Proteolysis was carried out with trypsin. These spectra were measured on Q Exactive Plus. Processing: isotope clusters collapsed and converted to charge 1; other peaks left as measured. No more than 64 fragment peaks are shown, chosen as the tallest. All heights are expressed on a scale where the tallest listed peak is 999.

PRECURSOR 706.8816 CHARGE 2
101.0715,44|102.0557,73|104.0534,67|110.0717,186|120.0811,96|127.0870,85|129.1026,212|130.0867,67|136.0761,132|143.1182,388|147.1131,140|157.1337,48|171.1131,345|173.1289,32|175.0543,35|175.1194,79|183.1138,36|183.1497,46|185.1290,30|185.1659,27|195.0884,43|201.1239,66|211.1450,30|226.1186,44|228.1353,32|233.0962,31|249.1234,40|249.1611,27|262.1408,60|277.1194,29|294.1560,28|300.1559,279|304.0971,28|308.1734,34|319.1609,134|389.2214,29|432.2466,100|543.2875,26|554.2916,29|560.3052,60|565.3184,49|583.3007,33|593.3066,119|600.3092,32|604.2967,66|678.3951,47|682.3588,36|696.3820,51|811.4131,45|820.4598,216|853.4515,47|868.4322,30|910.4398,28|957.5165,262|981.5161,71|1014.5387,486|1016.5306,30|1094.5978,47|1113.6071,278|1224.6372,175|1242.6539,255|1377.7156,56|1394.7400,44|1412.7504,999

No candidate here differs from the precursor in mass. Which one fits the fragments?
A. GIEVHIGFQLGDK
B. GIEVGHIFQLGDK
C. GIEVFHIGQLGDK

Answer: B

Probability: 99%
Fragment ions:
101.0715 → immonium Q
102.0557 → immonium E
110.0717 → immonium H
120.0811 → immonium F
129.1026 → y1-18
130.0867 → y1-17
143.1182 → a2
147.1131 → y1
171.1131 → b2
195.0884 → internal-GH
262.1408 → y2
294.1560 → internal-VGH
300.1559 → b3
308.1734 → internal-GHI
319.1609 → y3
389.2214 → internal-IFQ
432.2466 → y4
560.3052 → y5
593.3066 → b6
820.4598 → y7
853.4515 → b8
957.5165 → y8
981.5161 → b9
1014.5387 → y9
1094.5978 → b10
1113.6071 → y10
1224.6372 → y11-18
1242.6539 → y11
1412.7504 → precursor